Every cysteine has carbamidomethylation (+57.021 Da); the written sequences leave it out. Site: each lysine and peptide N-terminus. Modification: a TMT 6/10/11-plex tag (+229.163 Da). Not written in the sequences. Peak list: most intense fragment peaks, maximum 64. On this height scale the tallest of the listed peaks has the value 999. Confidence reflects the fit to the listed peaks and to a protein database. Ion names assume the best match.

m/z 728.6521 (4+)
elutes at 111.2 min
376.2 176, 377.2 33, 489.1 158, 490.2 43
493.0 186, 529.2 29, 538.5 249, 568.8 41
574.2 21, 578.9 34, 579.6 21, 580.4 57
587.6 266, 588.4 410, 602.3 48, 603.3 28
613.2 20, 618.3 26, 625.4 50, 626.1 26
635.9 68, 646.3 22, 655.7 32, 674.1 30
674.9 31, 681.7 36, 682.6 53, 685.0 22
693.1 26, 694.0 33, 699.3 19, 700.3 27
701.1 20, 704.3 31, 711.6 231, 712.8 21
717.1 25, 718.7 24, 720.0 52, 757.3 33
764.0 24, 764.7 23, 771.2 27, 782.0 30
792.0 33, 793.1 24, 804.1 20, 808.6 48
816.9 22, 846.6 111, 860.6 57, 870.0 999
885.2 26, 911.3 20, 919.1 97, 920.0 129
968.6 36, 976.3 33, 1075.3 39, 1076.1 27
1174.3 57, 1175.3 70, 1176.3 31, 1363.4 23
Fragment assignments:
* 376.2 = y1
* 489.1 = y2
* 602.3 = y3
* 870.0 = y16++
* 919.1 = y17++
* 976.3 = b7
* 1075.3 = b8
* 538.5 = b8++
* 1174.3 = b9
* 587.6 = b9++
* 700.3 = b12++
* 377.2 = y1 isotope
* 490.2 = y2 isotope
* 1076.1 = b8 isotope
ID: N(deam)AIDDGCVVPGAGAVEVALAEALIK [0.85]
Bond coverage: 7 of 24; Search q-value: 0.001; Observed mass: 2910.579 Da

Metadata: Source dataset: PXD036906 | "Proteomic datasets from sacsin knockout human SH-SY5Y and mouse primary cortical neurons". Taxon: Mus musculus. Proteolysis: trypsin. Fragmentation type: CID. The fragment scans are low resolution (about ±0.5 m/z).